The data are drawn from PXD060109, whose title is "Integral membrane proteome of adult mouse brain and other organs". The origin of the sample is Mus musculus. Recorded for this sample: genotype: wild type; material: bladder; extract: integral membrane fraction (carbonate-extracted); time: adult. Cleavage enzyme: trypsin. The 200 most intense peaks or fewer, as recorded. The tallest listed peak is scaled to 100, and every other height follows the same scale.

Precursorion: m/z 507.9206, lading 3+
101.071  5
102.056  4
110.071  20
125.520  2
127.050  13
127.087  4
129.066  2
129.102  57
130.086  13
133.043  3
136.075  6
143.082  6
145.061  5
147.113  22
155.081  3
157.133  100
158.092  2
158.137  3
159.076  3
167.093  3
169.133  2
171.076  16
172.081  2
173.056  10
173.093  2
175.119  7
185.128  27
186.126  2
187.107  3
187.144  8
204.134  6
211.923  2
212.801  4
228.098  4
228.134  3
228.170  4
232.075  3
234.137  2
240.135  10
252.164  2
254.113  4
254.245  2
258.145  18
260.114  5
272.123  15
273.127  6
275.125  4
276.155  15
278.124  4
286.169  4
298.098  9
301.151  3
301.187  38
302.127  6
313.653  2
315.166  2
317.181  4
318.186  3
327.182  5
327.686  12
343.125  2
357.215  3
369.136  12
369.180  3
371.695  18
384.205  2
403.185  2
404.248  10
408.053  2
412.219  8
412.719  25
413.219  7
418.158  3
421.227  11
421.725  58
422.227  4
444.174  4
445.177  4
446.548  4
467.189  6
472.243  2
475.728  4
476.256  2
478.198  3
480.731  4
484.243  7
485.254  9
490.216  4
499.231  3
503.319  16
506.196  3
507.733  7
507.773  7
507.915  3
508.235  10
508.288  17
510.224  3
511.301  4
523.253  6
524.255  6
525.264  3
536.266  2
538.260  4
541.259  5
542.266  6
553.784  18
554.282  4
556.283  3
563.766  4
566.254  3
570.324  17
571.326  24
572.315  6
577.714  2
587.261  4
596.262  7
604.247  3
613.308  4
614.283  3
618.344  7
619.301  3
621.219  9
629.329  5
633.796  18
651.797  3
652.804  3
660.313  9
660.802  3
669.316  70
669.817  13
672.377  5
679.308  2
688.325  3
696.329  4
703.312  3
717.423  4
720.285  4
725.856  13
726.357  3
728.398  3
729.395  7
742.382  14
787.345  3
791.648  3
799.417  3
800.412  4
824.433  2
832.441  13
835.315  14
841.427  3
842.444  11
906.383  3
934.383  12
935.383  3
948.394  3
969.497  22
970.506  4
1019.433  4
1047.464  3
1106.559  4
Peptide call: ALAC[Carbamidomethyl]HHDVDVKEK
Certainty: almost certain
Elemental formula: C64H104N20O21S | Calculated monoisotopic mass: 1520.7406 Da | Error: -0.4 ppm | Matched intensity: 45% | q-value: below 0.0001 | Protein match: Armadillo repeat-containing protein 10 (Armc10, Q9D0L7)
Peak annotations:
102.06: imm. E
110.07: imm. H
129.10: y(1)-H2O
130.09: y(1)-NH3
133.04: imm. C(cam)
147.11: y(1)
157.13: a(2)
158.14: a(2)+i
185.13: b(2)
228.17: a(3)
232.08: AC[Carbamidomethyl] internal
252.16: y(4)²⁺
258.15: y(2)-H2O
275.13: HH internal
276.16: y(2)
298.10: C[Carbamidomethyl]H internal
357.22: VKE internal
369.14: AC[Carbamidomethyl]H internal
404.25: y(3)
446.55: y(11)³⁺
467.19: HDVD internal
472.24: DVKE internal
484.24: y(12)³⁺
485.25: y(8)²⁺
503.32: y(4)
506.20: AC[Carbamidomethyl]HH internal
510.22: b(9)²⁺
553.78: y(9)²⁺
554.28: y(9)²⁺+i
618.34: y(5)
633.80: y(10)²⁺
660.31: y(11)-H2O²⁺
660.80: y(11)-NH3²⁺
669.32: y(11)²⁺
669.82: y(11)²⁺+i
688.33: b(12)²⁺
725.86: y(12)²⁺
726.36: y(12)²⁺+i
832.44: y(7)
969.50: y(8)
970.51: y(8)+i
1019.43: b(9)
1106.56: y(9)